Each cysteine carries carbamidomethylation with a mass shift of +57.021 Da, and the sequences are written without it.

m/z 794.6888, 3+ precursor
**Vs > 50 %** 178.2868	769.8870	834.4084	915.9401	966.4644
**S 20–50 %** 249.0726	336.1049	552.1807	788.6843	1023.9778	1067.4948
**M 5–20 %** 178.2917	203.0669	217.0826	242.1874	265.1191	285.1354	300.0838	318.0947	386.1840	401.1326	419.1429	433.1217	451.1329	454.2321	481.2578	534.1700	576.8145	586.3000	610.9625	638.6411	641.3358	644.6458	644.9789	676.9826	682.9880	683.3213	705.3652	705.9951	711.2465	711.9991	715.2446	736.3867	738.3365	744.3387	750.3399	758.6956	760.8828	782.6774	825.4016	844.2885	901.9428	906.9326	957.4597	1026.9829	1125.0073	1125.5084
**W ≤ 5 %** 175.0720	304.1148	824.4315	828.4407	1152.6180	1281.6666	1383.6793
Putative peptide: no reliable match

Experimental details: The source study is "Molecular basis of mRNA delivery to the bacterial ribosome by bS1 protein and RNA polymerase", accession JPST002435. The origin of the sample is Escherichia coli. Conditions of this sample: fraction: peptide SEC fraction 8. The proteins underwent trypsin digestion. Data were collected with HCD fragmentation on Orbitrap Fusion Lumos.